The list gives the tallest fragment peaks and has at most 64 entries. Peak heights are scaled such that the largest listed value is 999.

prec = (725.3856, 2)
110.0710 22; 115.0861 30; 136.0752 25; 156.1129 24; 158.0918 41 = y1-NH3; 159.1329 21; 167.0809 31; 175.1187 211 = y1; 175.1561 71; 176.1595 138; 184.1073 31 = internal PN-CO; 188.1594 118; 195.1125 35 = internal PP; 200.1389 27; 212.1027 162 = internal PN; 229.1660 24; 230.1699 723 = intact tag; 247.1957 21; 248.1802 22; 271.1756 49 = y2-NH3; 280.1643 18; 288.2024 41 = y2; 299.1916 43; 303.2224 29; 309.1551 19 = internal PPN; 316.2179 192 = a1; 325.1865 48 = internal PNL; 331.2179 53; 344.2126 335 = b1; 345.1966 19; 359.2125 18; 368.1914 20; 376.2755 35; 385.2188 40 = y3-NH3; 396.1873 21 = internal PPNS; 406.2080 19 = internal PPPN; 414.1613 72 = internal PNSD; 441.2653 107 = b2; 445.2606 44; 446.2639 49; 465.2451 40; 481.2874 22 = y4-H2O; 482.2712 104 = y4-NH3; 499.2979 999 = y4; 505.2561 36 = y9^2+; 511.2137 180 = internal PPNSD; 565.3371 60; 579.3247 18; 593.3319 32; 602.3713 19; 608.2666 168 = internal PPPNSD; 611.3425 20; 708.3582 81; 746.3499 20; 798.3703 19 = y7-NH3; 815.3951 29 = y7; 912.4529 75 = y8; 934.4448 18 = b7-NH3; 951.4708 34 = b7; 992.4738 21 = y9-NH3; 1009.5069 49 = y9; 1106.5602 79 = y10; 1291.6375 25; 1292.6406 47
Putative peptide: (tmt)-NPPPNSDPNLR
Assignment confidence: 0.99
Competing matches: -
Mods: a TMT 6/10/11-plex tag on the N-terminus
Formula: C59[13C]4H101N18[15N]O20
Theoretical neutral mass: 1448.7575 Da
Error: -0.6 ppm
Matched intensity: 76%
Bonds covered: 7 of 10
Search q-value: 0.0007
Species: Homo sapiens
Order not fixed by the main ion series: N5-D7, P8-N9

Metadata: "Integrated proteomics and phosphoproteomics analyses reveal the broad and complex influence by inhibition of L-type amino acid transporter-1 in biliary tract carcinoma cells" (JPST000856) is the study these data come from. The sample under study is from Homo sapiens. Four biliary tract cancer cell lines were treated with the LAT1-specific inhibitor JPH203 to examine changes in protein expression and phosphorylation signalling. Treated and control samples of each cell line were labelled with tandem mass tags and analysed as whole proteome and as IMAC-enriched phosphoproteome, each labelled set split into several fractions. Sample details: strain: KKU-100; material: biliary tract cancer cells; extract: whole proteome. Digestion of the proteins employed trypsin. The data come from Q Exactive.